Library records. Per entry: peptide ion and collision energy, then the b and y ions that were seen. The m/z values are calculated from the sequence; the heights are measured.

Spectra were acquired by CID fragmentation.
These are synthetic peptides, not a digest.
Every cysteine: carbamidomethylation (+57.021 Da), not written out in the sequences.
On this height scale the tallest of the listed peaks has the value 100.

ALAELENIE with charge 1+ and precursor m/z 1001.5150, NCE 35
(498.292, 3) b5
(504.230, 2) y4
(617.314, 4) y5
(627.335, 7) b6
(741.378, 13) b7
(746.357, 2) y6
(817.394, 2) y7
(854.462, 100) b8

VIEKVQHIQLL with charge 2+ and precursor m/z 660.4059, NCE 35
(213.160, 4) b2
(245.186, 4) y2
(285.186, 1) b5^2
(342.202, 4) b3
(373.245, 5) y3
(417.745, 3) b7^2
(470.297, 3) b4
(474.287, 4) b8^2
(486.329, 4) y4
(489.808, 4) y8^2
(538.317, 40) b9^2
(554.330, 9) y9^2
(569.366, 9) b5
(594.859, 100) b10^2
(610.872, 8) y10^2
(623.388, 16) y5
(697.424, 10) b6
(751.446, 6) y6
(834.483, 12) b7
(850.515, 8) y7
(947.567, 28) b8
(978.609, 6) y8
(1075.626, 9) b9
(1107.652, 8) y9

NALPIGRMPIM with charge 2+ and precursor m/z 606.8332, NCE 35
(186.087, 2) b2
(263.142, 2) y2
(299.171, 39) b3
(360.195, 7) y3
(457.751, 28) y8^2
(475.766, 3) b9^2
(491.236, 5) y4
(509.308, 3) b5
(514.293, 18) y9^2
(532.308, 17) b10^2
(549.812, 3) y10^2
(566.330, 6) b6
(647.337, 1) y5
(704.358, 6) y6
(722.431, 2) b7
(853.471, 11) b8
(914.495, 100) y8
(1027.579, 2) y9
(1063.608, 2) b10

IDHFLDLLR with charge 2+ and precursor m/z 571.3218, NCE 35
(175.119, 2) y1
(229.118, 1) b2
(257.126, 1) b4^2
(288.203, 2) y2
(313.668, 4) b5^2
(366.177, 12) b3
(401.287, 17) y3
(427.724, 3) b7^2
(457.266, 100) y7^2
(484.266, 1) b8^2
(513.246, 10) b4
(514.780, 22) y8^2
(516.314, 11) y4
(626.330, 5) b5
(629.398, 33) y5
(741.357, 9) b6
(776.466, 37) y6
(854.441, 2) b7
(913.525, 4) y7
(967.525, 3) b8
(1028.552, 1) y8

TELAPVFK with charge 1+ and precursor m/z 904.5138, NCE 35
(294.181, 11) y2
(344.182, 10) b3
(415.219, 6) b4
(490.302, 100) y4
(512.271, 3) b5
(561.340, 15) y5
(611.340, 8) b6
(674.424, 38) y6
(758.408, 11) b7
(803.466, 2) y7

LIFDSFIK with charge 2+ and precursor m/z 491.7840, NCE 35
(227.175, 25) b2
(374.244, 2) b3
(378.700, 1) y6^2
(435.242, 1) y7^2
(609.324, 4) y5
(756.393, 100) y6
(836.455, 2) b7
(869.477, 2) y7

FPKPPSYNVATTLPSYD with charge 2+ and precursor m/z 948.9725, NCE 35
(297.108, 4) y2
(373.223, 2) b3
(384.140, 2) y3
(481.193, 61) y4
(594.277, 9) y5
(695.325, 3) y6
(708.880, 3) b13^2
(757.406, 2) b14^2
(796.372, 5) y7
(800.922, 1) b15^2
(817.424, 5) b7
(826.912, 2) y15^2
(867.409, 4) y8
(875.438, 3) y16^2
(882.454, 9) b16^2
(931.467, 11) b8
(1030.536, 8) b9
(1101.573, 12) b10
(1202.620, 9) b11
(1303.668, 13) b12
(1416.752, 100) b13
(1524.722, 8) y14